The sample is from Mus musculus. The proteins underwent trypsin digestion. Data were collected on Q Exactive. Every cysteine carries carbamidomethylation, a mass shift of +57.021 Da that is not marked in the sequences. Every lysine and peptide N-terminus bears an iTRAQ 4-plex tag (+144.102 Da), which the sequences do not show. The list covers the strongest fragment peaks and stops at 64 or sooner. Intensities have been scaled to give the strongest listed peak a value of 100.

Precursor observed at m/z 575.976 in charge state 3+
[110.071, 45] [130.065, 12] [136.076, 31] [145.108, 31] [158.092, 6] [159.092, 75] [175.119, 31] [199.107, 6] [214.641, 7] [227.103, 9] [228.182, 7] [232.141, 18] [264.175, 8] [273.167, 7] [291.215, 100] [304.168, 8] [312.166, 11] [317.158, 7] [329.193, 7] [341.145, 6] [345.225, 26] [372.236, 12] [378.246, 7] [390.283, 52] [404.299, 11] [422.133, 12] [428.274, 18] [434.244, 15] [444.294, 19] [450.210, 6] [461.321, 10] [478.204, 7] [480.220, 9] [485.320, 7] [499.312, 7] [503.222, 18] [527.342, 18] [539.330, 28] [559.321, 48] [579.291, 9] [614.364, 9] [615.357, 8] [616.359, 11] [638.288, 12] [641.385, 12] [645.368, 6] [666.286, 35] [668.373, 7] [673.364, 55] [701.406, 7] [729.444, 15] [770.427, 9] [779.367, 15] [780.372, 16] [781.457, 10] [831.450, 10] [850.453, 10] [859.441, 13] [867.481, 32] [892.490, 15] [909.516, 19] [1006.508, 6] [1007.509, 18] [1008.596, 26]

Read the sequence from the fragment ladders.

Precursor neutral mass is 1724.906 Da (m/z 575.976, charge state 3+).

With water plus a proton (19.018) as the starting point, the y ladder from the C-terminus reads:
y1 291.215: +272.197 = K(+144.10)
y2 390.283: +99.068 = V
y3 527.342: +137.059 = H
y4 641.385: +114.043 = N
y5 770.427: +129.042 = E
y6 867.481: +97.054 = P
The gap from the last y ion to the whole peptide (MH+) is 858.43, which corresponds to a stretch of undetermined residues

Here is the b series, read from the N-terminus and starting from a proton (1.007):
b1 232.141: +231.134 = S with the terminal +144.10
b2 345.225: +113.084 = L/I
b3 444.294: +99.069 = V
b4 559.321: +115.027 = D
b5 673.364: +114.043 = N
b6 859.441: +186.077 = W

The peptide SIVDNWPENHVK is the match, with a theoretical mass of 1724.909 Da. Caveat: nothing in these steps tells L from I.

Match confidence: 99%
Explained peaks:
  291.215 y1
  390.283 y2
  527.342 y3
  264.175 y3^2+
  641.385 y4
  770.427 y5
  867.481 y6
  434.244 y6^2+
  232.141 b1
  345.225 b2
  444.294 b3
  559.321 b4
  673.364 b5
  859.441 b6
  850.453 y6-NH3
  645.368 a5
  831.450 a6
  199.107 int PE-CO
  227.103 int PE
  341.145 int PEN
  478.204 int PENH
  480.220 int ENHV
  110.071 imm H
  159.092 imm W
  145.108 tag ion